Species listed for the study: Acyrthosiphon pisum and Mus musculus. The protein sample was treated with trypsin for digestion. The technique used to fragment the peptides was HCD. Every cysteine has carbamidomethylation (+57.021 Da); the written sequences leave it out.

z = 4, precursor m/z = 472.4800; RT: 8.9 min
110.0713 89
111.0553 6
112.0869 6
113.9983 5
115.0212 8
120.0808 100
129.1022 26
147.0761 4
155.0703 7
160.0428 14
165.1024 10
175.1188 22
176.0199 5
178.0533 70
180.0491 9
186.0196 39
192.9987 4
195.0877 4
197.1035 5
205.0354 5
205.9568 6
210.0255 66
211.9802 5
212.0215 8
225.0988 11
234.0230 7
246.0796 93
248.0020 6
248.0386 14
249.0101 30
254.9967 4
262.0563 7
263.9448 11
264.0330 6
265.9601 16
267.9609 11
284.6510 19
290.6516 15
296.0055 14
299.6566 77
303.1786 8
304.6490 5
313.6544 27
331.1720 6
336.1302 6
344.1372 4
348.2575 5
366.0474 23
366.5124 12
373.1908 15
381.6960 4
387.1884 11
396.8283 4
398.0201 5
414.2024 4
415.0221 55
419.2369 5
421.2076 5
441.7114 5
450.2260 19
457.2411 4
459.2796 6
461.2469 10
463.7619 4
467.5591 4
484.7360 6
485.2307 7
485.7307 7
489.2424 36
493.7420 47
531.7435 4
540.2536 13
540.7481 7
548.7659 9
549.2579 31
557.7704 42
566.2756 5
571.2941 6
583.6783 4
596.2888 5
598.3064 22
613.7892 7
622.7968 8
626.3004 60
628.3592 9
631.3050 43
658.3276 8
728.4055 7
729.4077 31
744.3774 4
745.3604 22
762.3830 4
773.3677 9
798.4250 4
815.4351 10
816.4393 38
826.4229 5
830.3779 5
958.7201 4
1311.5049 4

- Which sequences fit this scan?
  * SSRASHFQSHSSERQR - very strong, 99%

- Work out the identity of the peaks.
  110.0713 (imm. H), 112.0869 (imm. R-NH3), 120.0808 (imm. F), 147.0761 (a2), 175.1188 (y1), 303.1786 (y2), 304.6490 (b6-H2O^2+), 313.6544 (b6^2+), 331.1720 (b3), 381.6960 (y6^2+), 387.1884 (b7^2+), 421.2076 (y10^3+), 441.7114 (y7-NH3^2+), 450.2260 (y7^2+), 459.2796 (y3), 461.2469 (a5), 484.7360 (y8-H2O^2+), 485.2307 (y8-NH3^2+), 485.7307 (b9-H2O^2+), 489.2424 (b5), 493.7420 (y8^2+), 548.7659 (y9-H2O^2+), 549.2579 (y9-NH3^2+), 557.7704 (y9^2+), 571.2941 (y4-NH3), 598.3064 (a6), 622.7968 (y10-NH3^2+), 626.3004 (b6), 631.3050 (y10^2+), 658.3276 (y5-NH3), 744.3774 (y6-H2O), 745.3604 (y6-NH3), 762.3830 (y6), 773.3677 (b7)

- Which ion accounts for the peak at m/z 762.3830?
  The m/z 762.3830 peak is y6, meaning the last 6 residues (SSERQR), charge 1+.

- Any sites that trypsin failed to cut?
  Missed after R3 and R14; count 2.

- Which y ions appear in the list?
  y1, y2, y3, y6, y7, y8, y9 and y10.

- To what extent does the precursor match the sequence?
  Error in ppm: +0.9 (calculated m/z 472.4796).